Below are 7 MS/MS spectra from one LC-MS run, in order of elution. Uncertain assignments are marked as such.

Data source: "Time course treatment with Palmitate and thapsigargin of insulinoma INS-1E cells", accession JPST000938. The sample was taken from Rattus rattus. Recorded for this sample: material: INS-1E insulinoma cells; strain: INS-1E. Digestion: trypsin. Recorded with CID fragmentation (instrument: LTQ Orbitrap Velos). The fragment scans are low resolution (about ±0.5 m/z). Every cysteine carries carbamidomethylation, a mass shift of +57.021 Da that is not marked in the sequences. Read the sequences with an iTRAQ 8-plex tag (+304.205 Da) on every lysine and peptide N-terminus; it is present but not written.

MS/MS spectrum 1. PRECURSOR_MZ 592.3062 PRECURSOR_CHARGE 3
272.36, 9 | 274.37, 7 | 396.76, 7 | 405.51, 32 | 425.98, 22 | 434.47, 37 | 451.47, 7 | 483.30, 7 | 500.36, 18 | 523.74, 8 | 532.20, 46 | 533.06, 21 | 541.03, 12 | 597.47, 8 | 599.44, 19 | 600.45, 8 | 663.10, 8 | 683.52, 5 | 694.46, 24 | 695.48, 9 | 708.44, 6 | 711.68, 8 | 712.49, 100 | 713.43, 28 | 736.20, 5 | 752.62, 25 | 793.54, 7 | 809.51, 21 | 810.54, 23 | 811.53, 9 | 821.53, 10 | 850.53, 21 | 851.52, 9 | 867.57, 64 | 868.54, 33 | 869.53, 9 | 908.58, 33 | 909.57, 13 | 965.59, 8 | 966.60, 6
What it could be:
- EYDPVGQT[Dehydrated]VNNPR (very likely)
Modified residues: dehydration on T8; Mass error: +0.8 ppm; Intensity explained: 79%; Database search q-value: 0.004
Matched peaks: 272.36 [y2], 405.51 [b4++ or y7++], 434.47 [y8++], 500.36 [y4], 532.20 [y10++], 597.47 [b2], 599.44 [y5], 600.45 [y5 iso1], 694.46 [b3-H2O], 712.49 [b3], 713.43 [b3 iso1], 752.62 [b11++], 793.54 [y7-NH3], 809.51 [b4], 810.54 [y7], 811.53 [y7 iso1], 850.53 [y8-NH3], 851.52 [y8-NH3 iso1], 867.57 [y8], 868.54 [y8 iso1], 908.58 [b5], 909.57 [b5 iso1], 965.59 [b6]

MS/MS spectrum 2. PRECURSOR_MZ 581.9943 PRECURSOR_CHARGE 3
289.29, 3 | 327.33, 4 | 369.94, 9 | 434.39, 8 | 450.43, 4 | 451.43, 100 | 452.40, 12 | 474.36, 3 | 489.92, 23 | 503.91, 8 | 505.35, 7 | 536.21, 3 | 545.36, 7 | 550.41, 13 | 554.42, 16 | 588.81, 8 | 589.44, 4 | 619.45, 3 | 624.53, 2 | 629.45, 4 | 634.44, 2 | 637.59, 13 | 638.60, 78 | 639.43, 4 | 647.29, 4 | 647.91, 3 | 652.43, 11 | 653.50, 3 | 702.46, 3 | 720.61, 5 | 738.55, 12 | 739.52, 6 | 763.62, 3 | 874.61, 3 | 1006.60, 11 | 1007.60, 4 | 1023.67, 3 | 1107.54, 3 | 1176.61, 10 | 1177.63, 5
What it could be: no peptide assigned

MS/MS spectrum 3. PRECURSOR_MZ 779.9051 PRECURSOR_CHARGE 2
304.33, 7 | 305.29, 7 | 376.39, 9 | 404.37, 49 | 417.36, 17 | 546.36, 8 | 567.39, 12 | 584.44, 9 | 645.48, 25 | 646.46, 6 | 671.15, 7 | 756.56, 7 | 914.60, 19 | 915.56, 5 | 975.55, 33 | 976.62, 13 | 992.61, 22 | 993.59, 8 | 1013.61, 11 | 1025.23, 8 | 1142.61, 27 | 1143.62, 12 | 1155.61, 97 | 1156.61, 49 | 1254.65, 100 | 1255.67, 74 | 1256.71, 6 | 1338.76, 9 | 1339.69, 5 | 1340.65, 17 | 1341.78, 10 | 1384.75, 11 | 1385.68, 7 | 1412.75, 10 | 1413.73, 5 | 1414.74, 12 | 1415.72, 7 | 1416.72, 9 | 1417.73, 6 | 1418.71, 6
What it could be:
- VYW[Dioxidation]EVELER (very likely)
Modified residues: dioxidation on W3; Mass error: -1.6 ppm; Intensity explained: 60%; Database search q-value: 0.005
Matched peaks: 304.33 [y2], 376.39 [a1], 404.37 [b1], 417.36 [y3], 546.36 [y4], 567.39 [b2], 645.48 [y5], 646.46 [y5 iso1], 756.56 [y6-H2O], 914.60 [b4], 915.56 [b4 iso1], 975.55 [y7-NH3], 976.62 [y7-NH3 iso1], 992.61 [y7], 993.59 [y7 iso1], 1013.61 [b5], 1142.61 [b6], 1143.62 [b6 iso1], 1155.61 [y8], 1156.61 [y8 iso1], 1384.75 [b8], 1385.68 [b8 iso1]

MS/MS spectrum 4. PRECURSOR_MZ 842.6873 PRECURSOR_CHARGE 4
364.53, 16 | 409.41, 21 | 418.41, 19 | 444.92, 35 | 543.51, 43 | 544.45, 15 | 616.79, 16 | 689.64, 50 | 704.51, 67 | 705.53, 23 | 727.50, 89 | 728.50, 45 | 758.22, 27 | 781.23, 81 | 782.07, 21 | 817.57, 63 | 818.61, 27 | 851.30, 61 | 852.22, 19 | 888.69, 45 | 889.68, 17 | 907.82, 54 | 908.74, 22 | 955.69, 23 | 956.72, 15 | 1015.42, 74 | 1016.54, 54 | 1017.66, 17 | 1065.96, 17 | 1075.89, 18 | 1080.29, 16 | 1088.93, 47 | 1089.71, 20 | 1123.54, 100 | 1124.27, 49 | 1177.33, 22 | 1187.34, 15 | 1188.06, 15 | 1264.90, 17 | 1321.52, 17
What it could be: not identified

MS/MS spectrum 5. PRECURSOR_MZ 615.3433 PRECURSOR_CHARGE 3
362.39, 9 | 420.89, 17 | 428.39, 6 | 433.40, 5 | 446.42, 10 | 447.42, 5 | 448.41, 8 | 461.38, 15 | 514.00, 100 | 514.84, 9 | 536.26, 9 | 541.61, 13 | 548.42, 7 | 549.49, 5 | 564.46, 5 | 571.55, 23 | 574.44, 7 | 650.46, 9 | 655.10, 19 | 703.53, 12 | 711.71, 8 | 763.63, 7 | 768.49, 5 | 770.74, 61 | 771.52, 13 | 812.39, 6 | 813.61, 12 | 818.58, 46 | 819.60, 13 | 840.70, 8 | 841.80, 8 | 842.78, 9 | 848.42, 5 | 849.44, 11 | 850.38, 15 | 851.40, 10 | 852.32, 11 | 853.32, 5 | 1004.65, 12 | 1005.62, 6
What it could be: unknown

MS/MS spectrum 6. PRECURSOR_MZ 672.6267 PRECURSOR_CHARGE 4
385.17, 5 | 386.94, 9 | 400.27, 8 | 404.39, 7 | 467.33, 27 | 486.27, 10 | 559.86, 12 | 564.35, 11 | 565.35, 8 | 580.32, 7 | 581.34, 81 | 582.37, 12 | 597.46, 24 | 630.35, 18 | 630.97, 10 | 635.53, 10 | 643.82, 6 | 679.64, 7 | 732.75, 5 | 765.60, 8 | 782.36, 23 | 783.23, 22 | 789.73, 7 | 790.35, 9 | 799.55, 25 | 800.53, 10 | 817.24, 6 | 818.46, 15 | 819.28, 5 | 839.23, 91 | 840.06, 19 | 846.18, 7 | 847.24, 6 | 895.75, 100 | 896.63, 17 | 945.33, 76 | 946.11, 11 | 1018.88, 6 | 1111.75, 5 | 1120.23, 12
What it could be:
- M[Dioxidation]LAEDELRDAVLLVFANK (toss-up)
Matched peaks: 581.34 [b2], 582.37 [b2 iso1], 679.64 [y15+++], 765.60 [y4-H2O], 790.35 [b11++], 945.33 [y14-H2O++], 1018.88 [y15++]

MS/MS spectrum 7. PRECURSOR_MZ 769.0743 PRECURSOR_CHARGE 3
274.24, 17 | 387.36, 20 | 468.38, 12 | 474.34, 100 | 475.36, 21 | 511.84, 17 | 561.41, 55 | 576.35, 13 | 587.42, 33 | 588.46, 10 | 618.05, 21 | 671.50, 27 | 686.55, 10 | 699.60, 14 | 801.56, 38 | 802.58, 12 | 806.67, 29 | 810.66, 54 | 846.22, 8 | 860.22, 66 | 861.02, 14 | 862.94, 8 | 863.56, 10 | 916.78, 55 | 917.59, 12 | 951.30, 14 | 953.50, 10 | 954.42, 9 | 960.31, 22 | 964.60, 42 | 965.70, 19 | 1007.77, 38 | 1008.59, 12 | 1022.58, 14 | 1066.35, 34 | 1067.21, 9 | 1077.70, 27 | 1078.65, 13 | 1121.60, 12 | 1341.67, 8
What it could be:
- SALTEM[Dioxidation]CVLYDVLSIVR (very likely)
Modified residues: dioxidation on M6; Mass error: -0.1 ppm; Intensity explained: 72%; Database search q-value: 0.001
Matched peaks: 274.24 [y2], 387.36 [y3], 474.34 [y4], 475.36 [y4 iso1], 576.35 [b3], 587.42 [y5], 588.46 [y5 iso1], 671.50 [b9++], 686.55 [y6], 801.56 [y7], 802.58 [y7 iso1], 810.66 [b11++], 860.22 [b12++], 916.78 [b13++], 951.30 [b14-H2O++], 960.31 [b14++], 964.60 [y8], 965.70 [y8 iso1], 1007.77 [b15-H2O++], 1066.35 [b16++], 1077.70 [y9], 1078.65 [y9 iso1], 1341.67 [b9]